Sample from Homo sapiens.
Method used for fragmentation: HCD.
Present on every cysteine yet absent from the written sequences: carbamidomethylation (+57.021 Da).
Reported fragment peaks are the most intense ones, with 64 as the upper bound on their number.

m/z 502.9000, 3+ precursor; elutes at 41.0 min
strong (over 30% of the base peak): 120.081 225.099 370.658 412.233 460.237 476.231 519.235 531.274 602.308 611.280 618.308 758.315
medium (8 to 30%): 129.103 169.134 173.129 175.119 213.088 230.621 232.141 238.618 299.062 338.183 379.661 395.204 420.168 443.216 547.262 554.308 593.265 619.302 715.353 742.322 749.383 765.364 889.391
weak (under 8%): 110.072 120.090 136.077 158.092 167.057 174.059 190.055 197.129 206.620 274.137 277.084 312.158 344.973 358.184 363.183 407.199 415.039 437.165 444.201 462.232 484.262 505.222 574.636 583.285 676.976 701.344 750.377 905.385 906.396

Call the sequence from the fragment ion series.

Precursor m/z 502.9000, charge 3+, neutral mass 1505.678 Da.

y series | from C-terminus | start H2O + H+ (19.018):
y1 175.119: +156.101 = R
y2 232.141: +57.022 = G
y3 363.183: +131.042 = M
y4 460.237: +97.054 = P
y5 531.274: +71.037 = A
y6 602.308: +71.034 = A
y7 749.383: +147.075 = F
From the last y ion to the intact peptide (MH+): 757.30 = an open gap

The b ladder begins at 1.007 (a proton) and is read from the N-terminus:
b2 225.099: +224.092 = a mass that would fit H + S
b3 338.183: +113.084 = L/I
b4 395.204: +57.021 = G
b6 611.280: +216.076 = a mass that would fit D + T, or E + S
b7 758.315: +147.035 = M(+15.99)
b8 905.385: +147.070 = F

Combined: {224.092}LG{216.076}M[+15.9949]FAAPMGR. These steps give only the mass of each gap. Leu and Ile weigh the same, so both are written L.

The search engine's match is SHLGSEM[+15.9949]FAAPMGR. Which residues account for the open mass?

SH weighs 224.091, for the gap of 224.092.
SE weighs 216.075, for the gap of 216.076.
The whole peptide comes to 1505.676 Da, against 1505.678 measured.

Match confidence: 99%
Fragment assignments: 110.072 immonium H; 120.081 immonium F; 158.092 y1-NH3; 175.119 y1; 225.099 b2; 230.621 y4^2; 232.141 y2; 277.084 int(EM[+15.9949]); 338.183 b3; 363.183 y3; 370.658 b7-H2O^2; 379.661 b7^2; 395.204 b4; 443.216 y4-NH3; 460.237 y4; 531.274 y5; 583.285 a6; 593.265 b6-H2O; 602.308 y6; 611.280 b6; 749.383 y7; 758.315 b7; 905.385 b8; 906.396 b8 13C